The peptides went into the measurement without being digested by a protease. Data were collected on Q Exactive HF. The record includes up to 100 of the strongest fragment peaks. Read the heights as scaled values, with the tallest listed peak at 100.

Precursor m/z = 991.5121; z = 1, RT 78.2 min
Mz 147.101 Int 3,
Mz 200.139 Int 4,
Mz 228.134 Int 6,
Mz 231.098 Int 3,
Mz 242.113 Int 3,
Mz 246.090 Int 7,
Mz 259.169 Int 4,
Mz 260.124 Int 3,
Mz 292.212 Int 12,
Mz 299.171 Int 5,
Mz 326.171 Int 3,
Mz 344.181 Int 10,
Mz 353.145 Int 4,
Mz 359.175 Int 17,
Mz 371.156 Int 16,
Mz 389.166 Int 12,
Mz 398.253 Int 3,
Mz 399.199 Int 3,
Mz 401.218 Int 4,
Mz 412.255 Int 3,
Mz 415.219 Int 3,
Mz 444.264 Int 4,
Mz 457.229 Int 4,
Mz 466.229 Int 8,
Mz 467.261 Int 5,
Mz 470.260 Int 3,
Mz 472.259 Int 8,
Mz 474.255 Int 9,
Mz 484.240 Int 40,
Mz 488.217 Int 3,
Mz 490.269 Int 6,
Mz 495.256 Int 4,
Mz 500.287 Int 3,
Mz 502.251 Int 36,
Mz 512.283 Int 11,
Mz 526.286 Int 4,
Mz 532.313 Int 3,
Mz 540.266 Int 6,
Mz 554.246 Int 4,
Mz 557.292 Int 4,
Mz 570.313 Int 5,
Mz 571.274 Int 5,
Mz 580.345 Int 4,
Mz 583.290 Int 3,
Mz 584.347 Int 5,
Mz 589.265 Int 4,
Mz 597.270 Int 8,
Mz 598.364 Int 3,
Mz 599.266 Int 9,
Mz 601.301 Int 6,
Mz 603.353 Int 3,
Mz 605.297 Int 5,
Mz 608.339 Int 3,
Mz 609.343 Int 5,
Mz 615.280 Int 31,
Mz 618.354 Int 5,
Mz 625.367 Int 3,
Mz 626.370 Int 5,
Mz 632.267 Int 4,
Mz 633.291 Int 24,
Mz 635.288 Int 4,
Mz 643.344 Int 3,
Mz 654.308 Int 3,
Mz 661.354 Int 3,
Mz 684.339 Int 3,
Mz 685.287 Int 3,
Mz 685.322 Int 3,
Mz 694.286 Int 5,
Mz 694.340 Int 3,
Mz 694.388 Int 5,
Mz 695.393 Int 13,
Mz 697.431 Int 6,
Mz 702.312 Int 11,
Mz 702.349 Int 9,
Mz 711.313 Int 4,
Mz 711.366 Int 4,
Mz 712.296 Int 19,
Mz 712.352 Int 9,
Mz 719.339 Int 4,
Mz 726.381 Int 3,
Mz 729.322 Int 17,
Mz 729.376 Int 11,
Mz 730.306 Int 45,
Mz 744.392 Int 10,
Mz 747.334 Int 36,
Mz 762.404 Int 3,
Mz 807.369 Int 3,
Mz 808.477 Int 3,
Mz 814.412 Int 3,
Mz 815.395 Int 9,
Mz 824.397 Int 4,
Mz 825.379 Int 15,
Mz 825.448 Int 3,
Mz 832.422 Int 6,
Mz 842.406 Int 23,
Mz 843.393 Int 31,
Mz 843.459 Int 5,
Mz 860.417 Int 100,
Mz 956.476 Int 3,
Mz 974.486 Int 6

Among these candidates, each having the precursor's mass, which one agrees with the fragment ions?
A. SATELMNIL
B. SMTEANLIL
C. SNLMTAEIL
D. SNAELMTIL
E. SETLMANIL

Candidate A. Matched b and y ions stand at 8 for A, 2 for B, 2 for C, 2 for D and 3 for E.

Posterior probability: 99%
Annotation:
490.269  y4+
603.353  y5+
260.124  b3+
389.166  b4+
502.251  b5+
633.291  b6+
747.334  b7+
860.417  b8+
472.259  y4-H2O+
371.156  b4-H2O+
484.240  b5-H2O+
615.280  b6-H2O+
729.322  b7-H2O+
730.306  b7-NH3+
842.406  b8-H2O+
843.393  b8-NH3+
474.255  a5+
605.297  a6+
719.339  a7+
832.422  a8+
974.486  parent-NH3+
200.139  NI-CO internal
228.134  NI internal
231.098  TE internal
246.090  MN internal
326.171  TEL-H2O internal
344.181  TEL internal
359.175  LMN internal
415.219  ATEL internal
488.217  ELMN internal